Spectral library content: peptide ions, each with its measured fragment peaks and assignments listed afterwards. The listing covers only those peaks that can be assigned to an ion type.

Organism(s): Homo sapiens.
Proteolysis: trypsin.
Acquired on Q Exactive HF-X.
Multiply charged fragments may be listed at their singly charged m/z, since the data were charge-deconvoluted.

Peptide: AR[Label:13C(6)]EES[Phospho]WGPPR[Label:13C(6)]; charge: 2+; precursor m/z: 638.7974
358.218  27 "y3-NH3"
375.245  61 "y3"
432.267  44 "y4"
492.252  34 "b4"
561.276  66 "b5-H3PO4"
618.348  75 "y5"
687.369  27 "y6-H3PO4"
747.352  38 "b6-H3PO4"
804.375  100 "b7-H3PO4"
816.408  33 "y7-H3PO4"
945.456  75 "y8-H3PO4"
Probability: 99%

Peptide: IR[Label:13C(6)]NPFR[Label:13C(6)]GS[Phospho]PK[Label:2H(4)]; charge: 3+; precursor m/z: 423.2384
230.181  7 "y2-H2O"
248.192  28 "y2"
259.185  12 "b2-NH3"
276.213  4 "b2"
374.226  6 "int R[Label:13C(6)]NP"
390.254  14 "b3"
390.740  4 "y7-H3PO4²⁺"
398.755  7 "b6²⁺"
427.266  5 "b7²⁺"
922.539  100 "b8-H3PO4"
1019.599  11 "b9-H3PO4"
Probability: 99%

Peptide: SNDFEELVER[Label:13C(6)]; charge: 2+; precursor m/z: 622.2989
202.083  37 "b2"
230.077  9 "int ND"
277.120  4 "int FE"
292.169  4 "y2-H2O"
293.154  8 "y2-NH3"
299.099  6 "b3-H2O"
300.083  22 "b3-NH3"
310.180  20 "y2"
317.109  48 "b3"
409.251  23 "y3"
522.336  38 "y4"
633.370  7 "y5-H2O"
651.379  69 "y5"
762.407  13 "y6-H2O"
780.422  100 "y6"
927.491  72 "y7"
1042.513  92 "y8"
Probability: 99%